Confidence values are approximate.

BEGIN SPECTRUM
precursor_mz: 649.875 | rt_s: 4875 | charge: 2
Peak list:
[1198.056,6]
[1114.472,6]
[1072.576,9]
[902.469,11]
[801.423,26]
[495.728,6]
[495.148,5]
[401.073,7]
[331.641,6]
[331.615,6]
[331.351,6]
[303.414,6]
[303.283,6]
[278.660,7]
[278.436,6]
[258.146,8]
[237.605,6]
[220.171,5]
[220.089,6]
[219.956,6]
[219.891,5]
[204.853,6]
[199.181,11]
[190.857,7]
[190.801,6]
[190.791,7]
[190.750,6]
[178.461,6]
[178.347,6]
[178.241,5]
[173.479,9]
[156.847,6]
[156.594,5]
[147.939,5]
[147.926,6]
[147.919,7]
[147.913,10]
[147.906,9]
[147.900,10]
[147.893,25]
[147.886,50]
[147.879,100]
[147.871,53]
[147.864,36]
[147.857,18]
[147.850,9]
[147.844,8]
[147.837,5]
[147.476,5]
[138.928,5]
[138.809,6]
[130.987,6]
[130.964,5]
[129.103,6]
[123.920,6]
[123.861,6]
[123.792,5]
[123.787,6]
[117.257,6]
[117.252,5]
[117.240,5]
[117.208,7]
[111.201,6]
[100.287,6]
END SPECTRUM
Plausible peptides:
1. ILGITPQSVSGAR | 90%
Modifications: none | Elemental formula: C56H99N17O18 | Matched intensity: 8% | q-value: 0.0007 | Measured neutral mass: 1297.735 Da | Residues the ladder does not order: G3-I4, P6-R13
Assigned peaks: 801.423 (y8); 902.469 (y9); 1072.576 (y11); 199.181 (a2)

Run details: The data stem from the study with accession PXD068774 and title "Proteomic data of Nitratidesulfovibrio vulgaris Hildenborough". The origin of the sample is Nitratidesulfovibrio vulgaris str. Hildenborough. Conditions of this sample: strain: Hildenborough DSM 644; material: whole cell pellet; treatment: no sulfamethoxazole; dose: 0 µM; medium: hydrogen, acetate, sulfate; time: day 31, late stationary phase; extract: tryptic digest of crude extract. Digestion was done with trypsin. The fragmentation method was HCD, and the measurements were made on Orbitrap Fusion.